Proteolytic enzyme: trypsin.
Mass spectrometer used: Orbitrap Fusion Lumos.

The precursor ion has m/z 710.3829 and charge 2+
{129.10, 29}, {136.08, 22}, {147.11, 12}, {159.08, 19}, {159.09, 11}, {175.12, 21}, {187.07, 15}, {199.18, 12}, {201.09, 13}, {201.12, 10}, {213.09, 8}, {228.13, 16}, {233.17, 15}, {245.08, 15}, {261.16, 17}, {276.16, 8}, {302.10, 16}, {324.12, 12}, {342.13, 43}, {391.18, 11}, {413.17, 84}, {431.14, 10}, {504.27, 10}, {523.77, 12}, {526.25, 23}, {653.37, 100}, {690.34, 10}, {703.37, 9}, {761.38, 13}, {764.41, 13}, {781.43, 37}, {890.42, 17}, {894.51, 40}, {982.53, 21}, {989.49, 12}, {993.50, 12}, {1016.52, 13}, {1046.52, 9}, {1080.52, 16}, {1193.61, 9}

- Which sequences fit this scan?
  [Gln->pyro-Glu]-QTEALLQPNPGIR, 0.99

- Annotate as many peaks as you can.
  175.12,y1
201.09,int EA
213.09,b2
324.12,b3-18
342.13,b3
413.17,b4
526.25,b5
653.37,y6
764.41,y7-17
781.43,y7
894.51,y8

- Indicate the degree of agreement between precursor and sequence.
  The m/z should be 710.3832 in theory, so the error is -0.4 ppm.

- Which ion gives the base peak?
  The peak at m/z 653.37 belongs to y6, i.e. the last 6 residues (PNPGIR), charge 1+.

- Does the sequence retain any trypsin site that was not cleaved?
  The peptide contains none.